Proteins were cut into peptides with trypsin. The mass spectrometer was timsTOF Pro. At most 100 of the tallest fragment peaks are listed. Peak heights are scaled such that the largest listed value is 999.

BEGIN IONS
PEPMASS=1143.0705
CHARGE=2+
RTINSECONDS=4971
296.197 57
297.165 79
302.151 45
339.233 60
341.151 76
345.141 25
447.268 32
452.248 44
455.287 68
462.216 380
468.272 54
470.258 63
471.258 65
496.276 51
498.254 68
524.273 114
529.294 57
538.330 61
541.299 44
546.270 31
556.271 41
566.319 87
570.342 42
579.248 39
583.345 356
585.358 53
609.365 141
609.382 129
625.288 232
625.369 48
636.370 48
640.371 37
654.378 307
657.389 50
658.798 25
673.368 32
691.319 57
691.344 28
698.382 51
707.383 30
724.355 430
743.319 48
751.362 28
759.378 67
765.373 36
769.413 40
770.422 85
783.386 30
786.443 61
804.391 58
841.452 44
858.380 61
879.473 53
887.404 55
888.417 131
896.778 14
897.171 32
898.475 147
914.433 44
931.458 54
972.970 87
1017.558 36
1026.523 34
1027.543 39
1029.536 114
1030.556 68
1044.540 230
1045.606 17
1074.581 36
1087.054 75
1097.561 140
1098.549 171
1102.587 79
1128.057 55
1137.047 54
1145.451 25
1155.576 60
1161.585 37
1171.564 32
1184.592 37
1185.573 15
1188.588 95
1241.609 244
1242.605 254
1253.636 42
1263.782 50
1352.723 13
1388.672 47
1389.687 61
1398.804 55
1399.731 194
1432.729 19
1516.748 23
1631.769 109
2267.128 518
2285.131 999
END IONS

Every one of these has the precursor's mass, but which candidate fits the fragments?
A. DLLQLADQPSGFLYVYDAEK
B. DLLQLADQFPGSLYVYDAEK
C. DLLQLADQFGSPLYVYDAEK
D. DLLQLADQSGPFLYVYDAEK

Answer: C
b and y ions that find a matching peak: 11 for A, 13 for B, 16 for C and 11 for D.

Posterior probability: 0.99
Identified fragments: {"462.22": "y4", "625.29": "y5 +Y", "724.36": "y6 +V", "887.40": "y7 +Y", "1097.56": "y9 +PL", "1184.59": "y10 +S", "1241.61": "y11 +G", "1388.67": "y12 +F", "1516.75": "y13 +Q", "1631.77": "y14 +D", "470.26": "b4", "583.35": "b5 +L", "654.38": "b6 +A", "769.41": "b7 +D", "1044.54": "b9 +QF", "1188.59": "b11 +GS", "452.25": "b4-H2O", "566.32": "b5-NH3", "636.37": "b6-H2O", "879.47": "b8-H2O", "1026.52": "b9-H2O", "1171.56": "b11-NH3", "2285.13": "p", "1242.61": "y11 M+1", "1389.69": "y12 M+1"}